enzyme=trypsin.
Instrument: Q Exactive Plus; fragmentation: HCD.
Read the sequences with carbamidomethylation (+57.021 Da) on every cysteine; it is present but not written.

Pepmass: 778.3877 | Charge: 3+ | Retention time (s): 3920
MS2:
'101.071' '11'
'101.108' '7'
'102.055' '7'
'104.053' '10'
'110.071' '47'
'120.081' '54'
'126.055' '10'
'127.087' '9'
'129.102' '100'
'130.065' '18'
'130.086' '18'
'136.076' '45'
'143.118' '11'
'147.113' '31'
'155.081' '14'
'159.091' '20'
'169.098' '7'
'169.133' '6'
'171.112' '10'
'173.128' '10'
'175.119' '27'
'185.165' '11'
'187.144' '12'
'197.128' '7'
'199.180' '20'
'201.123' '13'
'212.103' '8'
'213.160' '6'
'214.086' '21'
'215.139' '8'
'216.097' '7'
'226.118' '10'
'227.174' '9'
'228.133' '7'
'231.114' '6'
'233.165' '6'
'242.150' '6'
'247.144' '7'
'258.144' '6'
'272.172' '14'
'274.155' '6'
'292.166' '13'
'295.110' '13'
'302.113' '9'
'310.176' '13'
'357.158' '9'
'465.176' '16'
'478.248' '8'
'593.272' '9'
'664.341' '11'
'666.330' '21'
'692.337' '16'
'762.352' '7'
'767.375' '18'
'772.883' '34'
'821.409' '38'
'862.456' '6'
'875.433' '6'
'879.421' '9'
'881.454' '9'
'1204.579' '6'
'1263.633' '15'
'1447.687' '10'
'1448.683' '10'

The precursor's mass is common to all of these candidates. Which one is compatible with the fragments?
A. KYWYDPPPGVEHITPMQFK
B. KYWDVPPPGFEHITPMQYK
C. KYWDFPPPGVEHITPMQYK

The peptide is KYWDVPPPGFEHITPMQYK (B).

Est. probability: 99%
Assignments:
y1 147.11
y2 310.18
y5 666.33
y6 767.38
y12 1447.69
y13++ 772.88
y14++ 821.41
b2 292.17
b3 478.25
b4 593.27
b5 692.34
y1-H2O 129.10
y1-NH3 130.09
y7-H2O 862.46
b2-H2O 274.16
b3-NH3++ 231.11
a1 101.11
a5 664.34
PG-CO internal 127.09
PG internal 155.08
VP-CO internal 169.13
IT-CO internal 187.14
VP internal 197.13
IT internal 215.14
WD internal 302.11
PMQ internal 357.16
YWD internal 465.18
Q immonium 101.07
E immonium 102.06
M immonium 104.05
H immonium 110.07
F immonium 120.08
Y immonium 136.08
W immonium 159.09
y12 M+1 1448.68